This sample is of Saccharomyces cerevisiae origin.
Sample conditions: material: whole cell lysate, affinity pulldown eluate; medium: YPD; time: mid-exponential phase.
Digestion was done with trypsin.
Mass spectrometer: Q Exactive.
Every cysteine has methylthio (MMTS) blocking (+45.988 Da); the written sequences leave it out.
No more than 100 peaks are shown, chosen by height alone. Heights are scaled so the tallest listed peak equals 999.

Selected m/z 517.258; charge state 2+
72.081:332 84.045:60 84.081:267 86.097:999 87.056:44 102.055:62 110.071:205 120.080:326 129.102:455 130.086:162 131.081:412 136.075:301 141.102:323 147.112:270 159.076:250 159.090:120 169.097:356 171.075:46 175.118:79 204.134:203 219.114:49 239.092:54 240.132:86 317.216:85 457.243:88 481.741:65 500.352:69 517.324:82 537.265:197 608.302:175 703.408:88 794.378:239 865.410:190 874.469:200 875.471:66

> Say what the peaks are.
  84.081 immonium K-NH3
  120.080 immonium F
  129.102 y1-H2O
  130.086 y1-NH3
  141.102 a2
  147.112 y1
  159.090 immonium W
  169.097 b2
  204.134 y2
  240.132 b3
  481.741 y9²⁺
  537.265 y5
  608.302 y6
  794.378 y7
  865.410 y8

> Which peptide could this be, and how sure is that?
- APAWAAFDGK [confident]

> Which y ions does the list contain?
y1, y2, y5, y6, y7, y8 and y9.

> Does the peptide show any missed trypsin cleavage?
None present.

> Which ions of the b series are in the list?
b2 and b3.

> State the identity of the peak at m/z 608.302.
The identity of the m/z 608.302 peak is y6: the last 6 residues (AAFDGK), charge 1+.